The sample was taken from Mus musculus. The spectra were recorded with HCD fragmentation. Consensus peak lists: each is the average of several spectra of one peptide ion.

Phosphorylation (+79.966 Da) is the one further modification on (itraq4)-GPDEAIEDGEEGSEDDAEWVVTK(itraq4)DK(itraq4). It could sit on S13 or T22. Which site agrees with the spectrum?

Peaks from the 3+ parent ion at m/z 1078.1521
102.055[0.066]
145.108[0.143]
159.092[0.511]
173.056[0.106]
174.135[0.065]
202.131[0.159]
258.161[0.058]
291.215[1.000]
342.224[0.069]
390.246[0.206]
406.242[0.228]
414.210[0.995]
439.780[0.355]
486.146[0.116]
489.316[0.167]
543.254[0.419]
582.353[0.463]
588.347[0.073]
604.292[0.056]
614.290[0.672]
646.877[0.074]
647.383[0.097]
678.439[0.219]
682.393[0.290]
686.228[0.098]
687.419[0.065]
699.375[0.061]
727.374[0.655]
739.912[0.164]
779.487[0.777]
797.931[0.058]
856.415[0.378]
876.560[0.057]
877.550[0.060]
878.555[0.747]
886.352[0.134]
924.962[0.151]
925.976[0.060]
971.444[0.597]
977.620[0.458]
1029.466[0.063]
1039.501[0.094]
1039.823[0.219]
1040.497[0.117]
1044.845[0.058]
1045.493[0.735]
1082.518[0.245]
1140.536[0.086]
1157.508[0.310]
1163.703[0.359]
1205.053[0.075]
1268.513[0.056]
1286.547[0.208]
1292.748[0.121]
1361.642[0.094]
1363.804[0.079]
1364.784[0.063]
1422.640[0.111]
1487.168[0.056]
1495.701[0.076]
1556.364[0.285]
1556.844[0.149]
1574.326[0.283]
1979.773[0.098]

The ion evidence from y7^2 at 582.353, y4 at 779.487 and y5 at 878.555 matches a modified S13 and not a modification on T22. S13 bears the modification, and the peptide is (itraq4)-GPDEAIEDGEEGS(ph)EDDAEWVVTK(itraq4)DK(itraq4).

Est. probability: 0.99
Fragment matches:
immonium E 102.055
cleaved tag 145.108
immonium W 159.092
internal DG 173.056
a1 174.135
b1 202.131
y1 291.215
y4^2 390.246
y2 406.242
b3 414.210
y5^2 439.780
y6^2 489.316
b4 543.254
y7^2 582.353
internal VTK(itraq4)D 588.347
b5 614.290
y8^2 646.877
y8^2+i 647.383
y3 678.439
y9^2 682.393
a6 699.375
b6 727.374
y10^2 739.912
y4 779.487
b7 856.415
y5 878.555
y14-H3PO4^2 924.962
b8 971.444
y6 977.620
y15-H2O^2 1029.466
parent-H3PO4^3 1045.493
y17-H3PO4^2 1082.518
b10 1157.508
y7 1163.703
b11 1286.547
y8 1292.748
b24-H3PO4^2 1422.640